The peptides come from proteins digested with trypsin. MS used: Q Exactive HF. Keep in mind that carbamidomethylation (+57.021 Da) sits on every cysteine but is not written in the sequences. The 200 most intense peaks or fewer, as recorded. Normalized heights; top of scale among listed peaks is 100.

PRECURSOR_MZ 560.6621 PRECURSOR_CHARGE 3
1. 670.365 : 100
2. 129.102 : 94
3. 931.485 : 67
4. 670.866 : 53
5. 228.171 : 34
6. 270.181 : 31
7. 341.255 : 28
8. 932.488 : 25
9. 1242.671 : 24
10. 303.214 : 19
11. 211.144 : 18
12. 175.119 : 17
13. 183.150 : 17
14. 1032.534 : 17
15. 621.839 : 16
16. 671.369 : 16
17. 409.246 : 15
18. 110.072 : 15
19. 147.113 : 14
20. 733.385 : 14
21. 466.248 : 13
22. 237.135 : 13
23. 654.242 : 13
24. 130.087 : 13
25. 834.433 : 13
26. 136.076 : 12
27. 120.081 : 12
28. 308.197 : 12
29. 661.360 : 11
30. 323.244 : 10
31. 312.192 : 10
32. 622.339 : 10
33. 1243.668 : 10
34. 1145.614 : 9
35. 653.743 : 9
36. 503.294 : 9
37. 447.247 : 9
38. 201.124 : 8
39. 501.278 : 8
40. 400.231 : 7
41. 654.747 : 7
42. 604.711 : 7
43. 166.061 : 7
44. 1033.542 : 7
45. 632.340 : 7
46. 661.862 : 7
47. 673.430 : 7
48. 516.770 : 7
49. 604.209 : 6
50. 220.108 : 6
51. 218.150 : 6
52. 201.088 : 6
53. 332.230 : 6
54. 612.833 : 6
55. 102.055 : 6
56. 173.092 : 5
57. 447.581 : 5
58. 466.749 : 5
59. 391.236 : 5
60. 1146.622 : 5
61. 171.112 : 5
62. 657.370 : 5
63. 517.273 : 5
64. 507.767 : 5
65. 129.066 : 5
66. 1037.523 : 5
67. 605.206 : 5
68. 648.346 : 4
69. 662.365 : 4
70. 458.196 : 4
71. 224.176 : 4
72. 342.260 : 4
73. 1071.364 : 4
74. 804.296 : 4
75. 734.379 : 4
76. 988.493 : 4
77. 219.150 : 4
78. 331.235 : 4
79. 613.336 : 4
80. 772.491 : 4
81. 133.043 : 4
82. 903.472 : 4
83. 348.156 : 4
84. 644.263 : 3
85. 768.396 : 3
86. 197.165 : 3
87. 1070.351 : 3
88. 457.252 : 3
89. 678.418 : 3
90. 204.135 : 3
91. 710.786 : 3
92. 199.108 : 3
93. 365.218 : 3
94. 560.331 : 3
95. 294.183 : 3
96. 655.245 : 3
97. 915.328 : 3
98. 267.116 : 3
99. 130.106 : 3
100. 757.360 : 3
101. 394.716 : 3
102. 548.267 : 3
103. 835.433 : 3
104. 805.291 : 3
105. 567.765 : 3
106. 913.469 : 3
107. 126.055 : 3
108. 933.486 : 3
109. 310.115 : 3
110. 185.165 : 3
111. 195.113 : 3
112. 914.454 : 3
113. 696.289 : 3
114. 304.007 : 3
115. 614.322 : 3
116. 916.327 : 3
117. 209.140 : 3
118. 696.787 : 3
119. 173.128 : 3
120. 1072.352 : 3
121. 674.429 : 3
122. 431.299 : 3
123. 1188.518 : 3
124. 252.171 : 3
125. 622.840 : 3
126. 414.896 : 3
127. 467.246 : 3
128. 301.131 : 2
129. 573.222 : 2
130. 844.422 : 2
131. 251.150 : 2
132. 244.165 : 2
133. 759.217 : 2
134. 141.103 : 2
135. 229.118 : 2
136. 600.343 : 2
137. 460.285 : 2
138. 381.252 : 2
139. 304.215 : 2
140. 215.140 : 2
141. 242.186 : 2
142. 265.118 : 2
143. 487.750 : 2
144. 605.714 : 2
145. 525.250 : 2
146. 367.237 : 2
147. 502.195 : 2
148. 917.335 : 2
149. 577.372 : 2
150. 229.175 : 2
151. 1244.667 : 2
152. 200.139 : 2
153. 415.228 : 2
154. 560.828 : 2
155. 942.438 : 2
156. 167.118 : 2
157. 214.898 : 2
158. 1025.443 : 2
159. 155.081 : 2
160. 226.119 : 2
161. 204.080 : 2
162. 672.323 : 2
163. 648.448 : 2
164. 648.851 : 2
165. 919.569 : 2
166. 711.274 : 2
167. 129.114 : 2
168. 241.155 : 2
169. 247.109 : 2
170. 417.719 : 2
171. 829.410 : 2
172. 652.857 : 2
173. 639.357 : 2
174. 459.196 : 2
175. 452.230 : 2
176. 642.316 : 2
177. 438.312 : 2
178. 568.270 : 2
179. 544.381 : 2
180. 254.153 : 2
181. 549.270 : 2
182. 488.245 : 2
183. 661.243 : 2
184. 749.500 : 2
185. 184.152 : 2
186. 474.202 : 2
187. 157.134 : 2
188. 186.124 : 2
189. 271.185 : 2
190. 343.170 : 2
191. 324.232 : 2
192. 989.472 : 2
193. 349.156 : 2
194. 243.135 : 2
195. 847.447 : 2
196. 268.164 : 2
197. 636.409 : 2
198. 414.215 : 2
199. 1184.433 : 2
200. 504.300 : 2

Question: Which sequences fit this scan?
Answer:
1) VKIPPLTPTTEAEKR (firm, 99%)

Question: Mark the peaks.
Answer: immonium E (102.055), immonium R (129.114), internal PP-CO (167.118), internal TP-CO (171.112), internal EA-CO (173.092), y1+ (175.119), internal PP (195.113), internal TP (199.108), internal EA (201.088), b2-NH3+ (211.144), internal LT (215.140), b2+ (228.171), b2+ 13C (229.175), internal KI (242.186), internal PLT-H2O (294.183), y2+ (303.214), y2+ 13C (304.215), internal IPP (308.197), internal PLT (312.192), b3-H2O+ (323.244), b3-NH3+ (324.232), b3+ (341.255), b3+ 13C (342.260), internal PPLT (409.246), y7++ (417.719), b4+ (438.312), y12+++ (447.247), y12+++ 13C (447.581), y8++ (466.248), y8++ 13C (466.749), y4+ (503.294), y4+ 13C (504.300), y9-H2O++ (507.767), y9++ (516.770), y9++ 13C (517.273), y11-H2O++ (612.833), y11-H2O++ 13C (613.336), y5-H2O+ (614.322), y11++ (621.839), y11++ 13C (622.339), y11++ 13C2 (622.840), y5+ (632.340), b6+ (648.448), y12-H2O++ (661.360), y12-H2O++ 13C (661.862), y12-H2O++ 13C2 (662.365), y12++ (670.365), y12++ 13C (670.866), y12++ 13C2 (671.369), y6+ (733.385), b7+ (749.500), y7+ (834.433), y7+ 13C (835.433), y8-H2O+ (913.469), y8-NH3+ (914.454), y8+ (931.485), y8+ 13C (932.488), y8+ 13C2 (933.486), y9+ (1032.534), y9+ 13C (1033.542), y10+ (1145.614), y10+ 13C (1146.622), y11+ (1242.671), y11+ 13C (1243.668), y11+ 13C2 (1244.667)